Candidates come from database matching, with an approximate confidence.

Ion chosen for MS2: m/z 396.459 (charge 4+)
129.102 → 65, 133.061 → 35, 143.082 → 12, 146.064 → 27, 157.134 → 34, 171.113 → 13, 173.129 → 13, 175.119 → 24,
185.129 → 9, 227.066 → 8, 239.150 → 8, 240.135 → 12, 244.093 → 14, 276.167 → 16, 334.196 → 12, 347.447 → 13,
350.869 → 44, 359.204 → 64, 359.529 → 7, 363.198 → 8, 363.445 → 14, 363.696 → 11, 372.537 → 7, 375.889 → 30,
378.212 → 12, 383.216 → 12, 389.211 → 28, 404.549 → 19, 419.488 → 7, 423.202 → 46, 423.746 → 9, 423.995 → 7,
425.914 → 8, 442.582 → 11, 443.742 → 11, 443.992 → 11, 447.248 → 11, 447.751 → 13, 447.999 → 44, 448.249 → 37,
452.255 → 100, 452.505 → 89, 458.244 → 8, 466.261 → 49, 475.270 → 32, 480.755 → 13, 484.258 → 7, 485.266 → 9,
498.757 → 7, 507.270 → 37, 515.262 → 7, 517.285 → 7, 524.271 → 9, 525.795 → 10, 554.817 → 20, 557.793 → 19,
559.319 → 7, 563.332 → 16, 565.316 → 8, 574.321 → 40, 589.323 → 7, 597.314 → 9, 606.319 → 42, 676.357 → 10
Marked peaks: 175.119 -> y1, 276.167 -> y2, 423.202 -> y3, 507.270 -> y8^2+, 557.793 -> y9^2+, 606.319 -> y10^2+, 404.549 -> y10^3+, 447.248 -> y11^3+, 244.093 -> b2, 480.755 -> b8^2+, 524.271 -> b9^2+, 359.204 -> y3-CH4SO, 559.319 -> y5-CH4SO, 475.270 -> y8-CH4SO^2+, 498.757 -> y8-NH3^2+, 525.795 -> y9-CH4SO^2+, 574.321 -> y10-CH4SO^2+, 597.314 -> y10-H2O^2+, 227.066 -> b2-NH3, 515.262 -> b9-H2O^2+, 589.323 -> internal PTPRH, 676.357 -> internal PTPRHS
Leading candidate: DQKPTPRHSIM[Oxidation]TR, probability 0.99
Modifications: oxidation on M11 | Molecular formula: C65H111N23O21S | Calculated monoisotopic mass: 1581.8046 Da | Measured neutral mass: 1581.807 Da | Specificity: one end was not made by the enzyme | Order not fixed by the main ion series: D1-Q2, P6-H8

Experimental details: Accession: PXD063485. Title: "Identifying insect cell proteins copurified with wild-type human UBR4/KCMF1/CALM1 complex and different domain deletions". Organism(s): Trichoplusia ni. Recorded for this sample: strain: High Five cells; material: purified recombinant human UBR4/KCMF1/CALM1 complex with copurified insect proteins; extract: HisTrap affinity and size-exclusion purification. The digesting enzyme was Asp-N. The instrument was Orbitrap Exploris 480, and the fragmentation method was HCD.